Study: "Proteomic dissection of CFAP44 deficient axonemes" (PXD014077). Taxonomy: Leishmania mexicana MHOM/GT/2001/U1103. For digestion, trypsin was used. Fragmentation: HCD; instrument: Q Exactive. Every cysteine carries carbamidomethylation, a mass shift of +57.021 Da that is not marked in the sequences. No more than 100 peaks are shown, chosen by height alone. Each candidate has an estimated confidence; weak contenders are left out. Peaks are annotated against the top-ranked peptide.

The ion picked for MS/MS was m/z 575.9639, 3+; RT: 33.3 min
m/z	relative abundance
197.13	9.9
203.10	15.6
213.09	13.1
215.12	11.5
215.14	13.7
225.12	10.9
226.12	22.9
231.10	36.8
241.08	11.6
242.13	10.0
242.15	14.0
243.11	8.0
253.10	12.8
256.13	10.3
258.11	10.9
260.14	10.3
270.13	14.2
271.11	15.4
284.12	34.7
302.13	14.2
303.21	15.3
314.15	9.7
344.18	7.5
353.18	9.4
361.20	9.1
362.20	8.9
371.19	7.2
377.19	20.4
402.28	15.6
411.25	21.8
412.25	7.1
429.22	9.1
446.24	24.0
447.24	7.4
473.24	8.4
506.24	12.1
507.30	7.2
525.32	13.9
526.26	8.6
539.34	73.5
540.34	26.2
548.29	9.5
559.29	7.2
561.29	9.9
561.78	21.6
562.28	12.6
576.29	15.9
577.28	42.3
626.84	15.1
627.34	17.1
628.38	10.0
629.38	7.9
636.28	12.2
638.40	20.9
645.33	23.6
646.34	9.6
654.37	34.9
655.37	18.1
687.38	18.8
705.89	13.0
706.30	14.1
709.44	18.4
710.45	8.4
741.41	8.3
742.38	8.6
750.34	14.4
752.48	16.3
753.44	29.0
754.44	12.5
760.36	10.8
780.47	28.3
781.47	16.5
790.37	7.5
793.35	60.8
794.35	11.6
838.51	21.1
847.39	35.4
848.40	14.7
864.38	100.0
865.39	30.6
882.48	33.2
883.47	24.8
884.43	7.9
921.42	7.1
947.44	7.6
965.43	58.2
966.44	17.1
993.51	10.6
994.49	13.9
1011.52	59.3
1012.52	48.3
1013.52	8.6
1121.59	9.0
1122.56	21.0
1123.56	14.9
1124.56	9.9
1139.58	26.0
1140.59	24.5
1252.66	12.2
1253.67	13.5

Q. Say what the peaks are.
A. 226.12 -> b3-H2O; 284.12 -> internal ATE-H2O; 302.13 -> internal ATE; 303.21 -> y2; 353.18 -> internal ELQ-H2O; 371.19 -> internal ELQ; 402.28 -> y3; 539.34 -> y4; 540.34 -> y4 isotope; 561.29 -> y9-H2O++; 561.78 -> y9-NH3++; 562.28 -> y9-NH3++ isotope; 626.84 -> y10++; 627.34 -> y10++ isotope; 654.37 -> y5; 655.37 -> y5 isotope; 753.44 -> y6; 754.44 -> y6 isotope; 882.48 -> y7; 993.51 -> y8-H2O; 994.49 -> y8-NH3; 1011.52 -> y8; 1012.52 -> y8 isotope; 1013.52 -> y8 2nd isotope; 1122.56 -> y9-NH3; 1123.56 -> y9-NH3 isotope; 1124.56 -> y9-NH3 2nd isotope; 1139.58 -> y9; 1140.59 -> y9 isotope; 1252.66 -> y10

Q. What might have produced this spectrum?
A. ATATELQEEVDHVRK [high]
Apparently also in the isolation window: WTASEAEAMR, 2+, precursor 576.26. Ions: 377.19 -> y3; 506.24 -> y4; 577.28 -> y5; 793.35 -> y7; 864.38 -> y8; 965.43 -> y9